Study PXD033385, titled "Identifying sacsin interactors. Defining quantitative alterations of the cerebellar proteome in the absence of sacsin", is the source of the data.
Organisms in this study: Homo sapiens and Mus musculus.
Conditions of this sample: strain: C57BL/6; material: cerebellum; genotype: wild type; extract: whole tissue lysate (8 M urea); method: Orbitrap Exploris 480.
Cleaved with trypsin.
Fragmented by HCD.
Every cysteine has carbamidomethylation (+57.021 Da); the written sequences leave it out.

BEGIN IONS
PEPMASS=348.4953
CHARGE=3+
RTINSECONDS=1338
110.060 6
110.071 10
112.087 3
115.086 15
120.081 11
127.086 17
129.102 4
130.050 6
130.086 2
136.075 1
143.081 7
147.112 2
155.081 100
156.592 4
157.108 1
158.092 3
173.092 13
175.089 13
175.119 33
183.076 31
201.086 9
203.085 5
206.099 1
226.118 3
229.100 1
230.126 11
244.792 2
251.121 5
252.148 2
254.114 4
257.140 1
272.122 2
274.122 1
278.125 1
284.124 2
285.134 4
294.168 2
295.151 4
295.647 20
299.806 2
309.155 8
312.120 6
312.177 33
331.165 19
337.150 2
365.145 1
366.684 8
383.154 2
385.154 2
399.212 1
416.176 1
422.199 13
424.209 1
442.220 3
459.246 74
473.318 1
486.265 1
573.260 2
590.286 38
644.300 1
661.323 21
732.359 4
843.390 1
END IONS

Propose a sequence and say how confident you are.
1. EAE[-18.0106]AAMFHR 0.90

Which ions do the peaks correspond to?
175.119  y1+
312.177  y2+
156.592  y2++
459.246  y3+
230.126  y3++
590.286  y4+
295.647  y4++
661.323  y5+
331.165  y5++
732.359  y6+
366.684  y6++
244.792  y6+++
843.390  y7+
422.199  y7++
201.086  b2+
312.120  b3+
383.154  b4+
157.108  y1-H2O+
158.092  y1-NH3+
294.168  y2-H2O+
295.151  y2-NH3+
442.220  y3-NH3+
573.260  y4-NH3+
644.300  y5-NH3+
183.076  b2-H2O+
365.145  b4-H2O+
173.092  a2+
284.124  a3+
115.086  internal AA-CO
143.081  internal AA
175.089  internal AM-CO
203.085  internal AM
254.114  internal AE[-18.0106]A
257.140  internal FH-CO
274.122  internal AAM
285.134  internal FH
385.154  internal E[-18.0106]AAM
416.176  internal MFH
110.071  immonium H
112.087  immonium R-NH3
120.081  immonium F